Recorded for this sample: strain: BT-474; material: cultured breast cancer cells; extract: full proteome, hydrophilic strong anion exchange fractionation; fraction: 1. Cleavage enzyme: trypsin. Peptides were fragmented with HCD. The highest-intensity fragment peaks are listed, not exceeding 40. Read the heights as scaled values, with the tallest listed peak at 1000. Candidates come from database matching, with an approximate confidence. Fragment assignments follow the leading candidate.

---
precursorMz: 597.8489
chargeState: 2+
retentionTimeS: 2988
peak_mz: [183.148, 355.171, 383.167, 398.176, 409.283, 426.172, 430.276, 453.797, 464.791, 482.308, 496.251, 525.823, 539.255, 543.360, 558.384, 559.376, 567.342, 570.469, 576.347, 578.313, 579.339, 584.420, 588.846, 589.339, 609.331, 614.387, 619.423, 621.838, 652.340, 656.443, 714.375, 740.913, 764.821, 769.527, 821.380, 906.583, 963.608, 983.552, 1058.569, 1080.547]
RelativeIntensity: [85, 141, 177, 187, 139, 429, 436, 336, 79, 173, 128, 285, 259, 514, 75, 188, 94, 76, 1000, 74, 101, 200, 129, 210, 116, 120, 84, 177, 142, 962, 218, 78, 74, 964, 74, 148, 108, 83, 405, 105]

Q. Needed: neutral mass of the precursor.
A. Multiplying (m/z − 1.00728) by 2 gives a neutral mass of 1193.683 Da.

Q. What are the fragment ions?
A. y_4 = 430.276; y_5 +L = 543.360; y_6 +L = 656.443; y_7 +L = 769.527; y_8 +H = 906.583; y_8 2+ = 453.797; y_9 +G = 963.608; y_9 2+ = 482.308; y_10 2+ +S = 525.823; b_4 = 426.172; b_5 +L = 539.255; b_6 +L = 652.340; a_4 = 398.176; prec-H2O 2+ = 588.846; prec-NH3 2+ = 589.339

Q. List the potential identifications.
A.
1. (carb)-TSGHLLLGVVR	0.99

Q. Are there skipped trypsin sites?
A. It has none.